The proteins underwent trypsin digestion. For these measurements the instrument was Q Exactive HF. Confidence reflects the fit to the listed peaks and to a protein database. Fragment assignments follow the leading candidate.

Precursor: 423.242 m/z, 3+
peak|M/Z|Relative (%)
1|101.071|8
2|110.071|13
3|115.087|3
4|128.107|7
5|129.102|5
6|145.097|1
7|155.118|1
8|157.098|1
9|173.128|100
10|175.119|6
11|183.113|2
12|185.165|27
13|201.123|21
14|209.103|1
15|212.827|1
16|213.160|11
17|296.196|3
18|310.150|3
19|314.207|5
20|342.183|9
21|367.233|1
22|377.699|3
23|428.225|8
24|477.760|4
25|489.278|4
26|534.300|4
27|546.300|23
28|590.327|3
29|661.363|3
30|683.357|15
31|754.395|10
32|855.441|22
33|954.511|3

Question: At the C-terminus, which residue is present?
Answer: R (arginine).

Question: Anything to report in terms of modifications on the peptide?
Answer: None.

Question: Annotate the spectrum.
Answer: {"imm. H": 110.071, "a2+": 173.128, "y1+": 175.119, "b2-H2O+": 183.113, "int(VL-CO)": 185.165, "b2+": 201.123, "int(AH)": 209.103, "int(VL)": 213.160, "b3-H2O+": 296.196, "int(TAH)": 310.150, "b3+": 314.207, "y6++": 342.183, "y7++": 377.699, "y8++": 428.225, "y9++": 477.760, "y4+": 489.278, "y10++": 534.300, "y5+": 546.300, "y6+": 683.357, "y7+": 754.395, "y8+": 855.441, "y9+": 954.511}

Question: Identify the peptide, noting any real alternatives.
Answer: TVLVTAHGNSLR
Chance of being right: 0.99
Next best: none in contention

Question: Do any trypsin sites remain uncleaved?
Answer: None.